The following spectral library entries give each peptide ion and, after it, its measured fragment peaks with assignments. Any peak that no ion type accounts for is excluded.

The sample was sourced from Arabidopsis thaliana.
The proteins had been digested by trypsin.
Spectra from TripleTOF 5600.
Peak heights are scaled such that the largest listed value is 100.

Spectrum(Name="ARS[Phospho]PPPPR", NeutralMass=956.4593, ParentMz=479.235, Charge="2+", ions={112.0879: (4, "immonium R-NH3"), 175.1198: (9, "y1"), 195.1151: (3, "int. PP"), 210.1345: (4, "b2-H2O"), 211.1199: (17, "b2-NH3"), 228.1458: (14, "b2"), 255.1464: (13, "y2-NH3"), 272.1715: (8, "y2"), 297.1676: (40, "b3-H3PO4"), 352.1973: (18, "y3-NH3"), 367.1517: (5, "a3"), 369.2254: (19, "y3"), 378.1184: (6, "b3-NH3"), 394.2218: (16, "b4-H3PO4"), 395.1435: (26, "b3"), 430.2495: (74, "p-H3PO4^2"), 449.2522: (9, "y4-NH3"), 466.2776: (34, "y4"), 491.2712: (3, "b5-H3PO4"), 546.3025: (3, "y5-NH3"), 563.3298: (100, "y5"), 589.2527: (2, "b5"), 632.3477: (14, "y6-H3PO4"), 685.3832: (2, "b7-H3PO4"), 712.3129: (2, "y6-H2O")})
Confidence in the match: secure

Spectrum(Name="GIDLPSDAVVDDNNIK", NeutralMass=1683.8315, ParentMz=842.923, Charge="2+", ions={143.1159: (5, "a2"), 171.1144: (8, "b2"), 286.1402: (33, "b3"), 300.1206: (7, "int. PSD"), 371.1591: (4, "int. PSDA"), 399.2231: (9, "b4"), 496.2700: (3, "b5"), 603.3190: (6, "y5"), 698.3392: (4, "b7"), 700.3654: (8, "y13^2"), 718.3416: (16, "y6"), 769.3664: (5, "b8"), 817.4056: (30, "y7"), 868.4479: (7, "b9"), 916.4735: (9, "y8"), 987.5110: (8, "y9"), 1102.5325: (10, "y10"), 1189.5646: (10, "y11"), 1268.5984: (4, "y12-H2O"), 1286.6206: (73, "y12"), 1399.7244: (3, "y13"), 1514.7543: (6, "y14"), 1684.8350: (100, "p")})
Confidence in the match: secure

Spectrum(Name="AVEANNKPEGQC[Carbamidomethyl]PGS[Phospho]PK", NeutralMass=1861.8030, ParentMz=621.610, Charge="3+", ions={129.1028: (18, "y1-H2O"), 143.1186: (100, "a2"), 157.0978: (6, "y3-H3PO4^2"), 171.1119: (40, "b2"), 243.1451: (13, "int. NK"), 244.1685: (25, "y2"), 300.1572: (14, "b3"), 313.1827: (13, "y3-H3PO4"), 467.2644: (56, "y5-H3PO4"), 565.2376: (55, "y5"), 627.2944: (13, "y6-H3PO4"), 733.3492: (12, "y14-H3PO4^2"), 746.8272: (18, "y13^2"), 812.3694: (12, "y8-H3PO4"), 836.3004: (8, "y7-NH3"), 837.8529: (28, "y15-H2O^2"), 838.3431: (24, "y15-NH3^2"), 910.3411: (18, "y8"), 1038.4745: (97, "y10-H3PO4"), 1563.6680: (50, "y14"), 1594.7347: (15, "y15-H3PO4"), 1692.7142: (81, "y15"), 1862.8246: (62, "p")})
Confidence in the match: secure

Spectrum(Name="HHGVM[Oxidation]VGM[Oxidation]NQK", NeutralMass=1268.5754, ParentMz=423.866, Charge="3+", ions={110.0724: (57, "immonium H"), 129.1022: (17, "y1-H2O"), 195.0878: (20, "int. HG"), 243.1114: (12, "int. NQ"), 257.1111: (12, "b2-H2O"), 258.1469: (29, "y2-NH3"), 275.1267: (77, "b2"), 289.6342: (27, "b5^2"), 294.1573: (28, "int. HGV"), 314.1377: (89, "b3-H2O"), 332.1441: (45, "b3"), 389.2072: (17, "y3"), 403.2210: (18, "a4"), 431.2115: (100, "b4"), 514.2523: (10, "b5-CH4SO"), 529.2753: (37, "y5-CH4SO"), 578.2546: (28, "b5"), 593.2698: (52, "y5"), 628.3405: (20, "y6-CH4SO"), 659.3010: (5, "b6-H2O"), 692.3465: (38, "y6")})
Confidence in the match: secure

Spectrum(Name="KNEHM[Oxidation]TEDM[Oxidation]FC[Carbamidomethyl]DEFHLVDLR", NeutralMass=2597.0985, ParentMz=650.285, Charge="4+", ions={110.0711: (37, "immonium H"), 120.0811: (12, "immonium F"), 175.1179: (12, "y1"), 271.1729: (21, "y2-NH3"), 288.2046: (100, "y2"), 450.2566: (17, "y7^2"), 501.2065: (12, "b8^2"), 502.2886: (17, "y4"), 509.2419: (17, "b4"), 566.2185: (12, "b9-NH3^2"), 615.3914: (25, "y5"), 752.4466: (17, "y6"), 770.9751: (33, "b18^3"), 785.7847: (12, "b12^2"), 824.0004: (8, "y19^3"), 1028.5724: (8, "y8"), 1450.6906: (8, "y11"), 2598.1145: (70, "p")})
Confidence in the match: secure